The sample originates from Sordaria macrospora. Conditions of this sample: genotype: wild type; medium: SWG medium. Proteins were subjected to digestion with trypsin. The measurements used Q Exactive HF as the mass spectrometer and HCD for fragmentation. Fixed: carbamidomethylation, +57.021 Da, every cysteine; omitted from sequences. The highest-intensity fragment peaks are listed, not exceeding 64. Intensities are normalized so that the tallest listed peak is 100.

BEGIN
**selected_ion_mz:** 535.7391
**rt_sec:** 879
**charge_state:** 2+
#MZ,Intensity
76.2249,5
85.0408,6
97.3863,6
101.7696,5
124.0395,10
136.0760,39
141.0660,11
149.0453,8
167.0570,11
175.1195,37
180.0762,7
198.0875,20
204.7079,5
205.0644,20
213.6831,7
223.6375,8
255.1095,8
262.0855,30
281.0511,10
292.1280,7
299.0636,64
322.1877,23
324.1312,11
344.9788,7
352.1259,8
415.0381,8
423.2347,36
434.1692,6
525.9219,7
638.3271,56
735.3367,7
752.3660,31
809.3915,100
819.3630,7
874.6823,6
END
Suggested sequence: GGM[+15.9949]GNTNTFR (prob. 99%)
Calculated mass: 1069.4611 Da; Precursor error: +2.4 ppm; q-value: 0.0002; Protein match: Pyruvate kinase (SMACR_04927, A0A8S8ZME6); Location: 504-513; Taxon: Sordaria macrospora; Stretches of unproven order: G1-M3, T6-N7
Peak identities: 175.1195 = y1, 198.0875 = b3-CH4SO, 205.0644 = GM[+15.9949] internal, 255.1095 = b4-CH4SO, 262.0855 = b3, 322.1877 = y2, 423.2347 = y3, 638.3271 = y5, 735.3367 = y6-NH3, 752.3660 = y6, 809.3915 = y7